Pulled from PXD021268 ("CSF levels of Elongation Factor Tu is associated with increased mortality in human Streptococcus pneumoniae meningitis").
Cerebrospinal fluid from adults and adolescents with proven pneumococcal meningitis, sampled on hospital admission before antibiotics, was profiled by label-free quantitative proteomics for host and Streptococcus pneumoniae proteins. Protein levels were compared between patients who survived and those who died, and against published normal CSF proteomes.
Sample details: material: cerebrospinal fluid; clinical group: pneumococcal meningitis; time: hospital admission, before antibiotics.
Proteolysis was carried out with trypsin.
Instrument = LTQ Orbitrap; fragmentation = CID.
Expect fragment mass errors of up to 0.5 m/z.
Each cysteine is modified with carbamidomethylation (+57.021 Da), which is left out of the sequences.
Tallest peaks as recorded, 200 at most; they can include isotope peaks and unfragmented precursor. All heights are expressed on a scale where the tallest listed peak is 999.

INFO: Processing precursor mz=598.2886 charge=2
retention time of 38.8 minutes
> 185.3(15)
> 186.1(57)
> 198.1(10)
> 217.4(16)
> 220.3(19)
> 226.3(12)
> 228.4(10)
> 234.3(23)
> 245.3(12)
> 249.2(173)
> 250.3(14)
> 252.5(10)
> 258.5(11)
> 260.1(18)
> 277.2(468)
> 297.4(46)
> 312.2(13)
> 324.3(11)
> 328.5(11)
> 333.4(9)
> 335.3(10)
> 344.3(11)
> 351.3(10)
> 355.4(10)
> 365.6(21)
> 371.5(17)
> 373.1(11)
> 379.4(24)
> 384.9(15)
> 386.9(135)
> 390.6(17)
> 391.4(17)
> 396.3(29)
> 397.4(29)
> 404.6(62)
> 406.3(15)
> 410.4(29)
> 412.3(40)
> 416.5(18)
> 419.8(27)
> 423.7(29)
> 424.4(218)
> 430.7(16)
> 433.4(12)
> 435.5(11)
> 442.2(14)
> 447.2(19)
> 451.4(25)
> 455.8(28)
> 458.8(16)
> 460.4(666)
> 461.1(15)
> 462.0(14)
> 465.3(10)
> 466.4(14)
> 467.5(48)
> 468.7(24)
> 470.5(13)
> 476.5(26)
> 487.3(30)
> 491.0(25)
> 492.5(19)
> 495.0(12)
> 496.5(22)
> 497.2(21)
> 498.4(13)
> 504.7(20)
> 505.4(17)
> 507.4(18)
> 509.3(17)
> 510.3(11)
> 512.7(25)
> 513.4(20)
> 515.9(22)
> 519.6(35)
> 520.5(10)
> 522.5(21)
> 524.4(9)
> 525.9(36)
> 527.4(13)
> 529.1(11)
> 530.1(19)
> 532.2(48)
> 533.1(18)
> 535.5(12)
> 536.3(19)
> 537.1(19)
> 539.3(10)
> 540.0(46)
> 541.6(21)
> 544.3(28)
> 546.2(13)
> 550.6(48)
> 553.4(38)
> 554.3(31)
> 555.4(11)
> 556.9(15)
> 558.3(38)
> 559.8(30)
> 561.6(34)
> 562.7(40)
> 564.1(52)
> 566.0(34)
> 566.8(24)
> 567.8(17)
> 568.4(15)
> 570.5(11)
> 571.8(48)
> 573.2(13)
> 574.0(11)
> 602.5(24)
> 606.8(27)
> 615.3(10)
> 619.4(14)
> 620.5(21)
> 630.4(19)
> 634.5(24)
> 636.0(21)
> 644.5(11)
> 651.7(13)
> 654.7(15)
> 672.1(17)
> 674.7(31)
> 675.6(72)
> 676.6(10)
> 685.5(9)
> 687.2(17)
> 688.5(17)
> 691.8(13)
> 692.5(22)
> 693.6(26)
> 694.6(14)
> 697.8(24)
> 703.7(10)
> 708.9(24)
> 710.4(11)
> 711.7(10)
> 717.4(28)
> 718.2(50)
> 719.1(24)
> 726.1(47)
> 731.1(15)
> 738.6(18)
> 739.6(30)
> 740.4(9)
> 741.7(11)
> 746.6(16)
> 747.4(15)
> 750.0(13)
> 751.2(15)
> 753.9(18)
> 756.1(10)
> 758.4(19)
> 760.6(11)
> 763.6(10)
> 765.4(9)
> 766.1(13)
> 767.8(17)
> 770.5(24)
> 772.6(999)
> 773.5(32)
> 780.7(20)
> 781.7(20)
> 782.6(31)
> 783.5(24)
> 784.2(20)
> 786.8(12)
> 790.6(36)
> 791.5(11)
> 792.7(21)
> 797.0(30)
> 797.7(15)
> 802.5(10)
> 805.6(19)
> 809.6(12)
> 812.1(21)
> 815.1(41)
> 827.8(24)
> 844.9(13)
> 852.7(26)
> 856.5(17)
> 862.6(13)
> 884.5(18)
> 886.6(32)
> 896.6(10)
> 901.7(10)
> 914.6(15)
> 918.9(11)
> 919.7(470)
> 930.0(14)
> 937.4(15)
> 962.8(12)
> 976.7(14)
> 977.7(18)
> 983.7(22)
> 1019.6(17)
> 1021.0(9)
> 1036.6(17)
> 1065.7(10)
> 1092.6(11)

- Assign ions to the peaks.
  y2	234.3
y7	675.6
y8	772.6
y8^2+	386.9
y9	919.7
y9^2+	460.4
b2	277.2
b3	424.4
b5	620.5
b5-18	602.5
a2	249.2
a3	396.3
y7 isotope	676.6
y8 isotope	773.5

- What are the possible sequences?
  1) FEFPVGDAVSK, probability 98%

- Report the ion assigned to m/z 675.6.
  m/z 675.6 is labelled y7, which refers to the last 7 residues (VGDAVSK), charge 1+.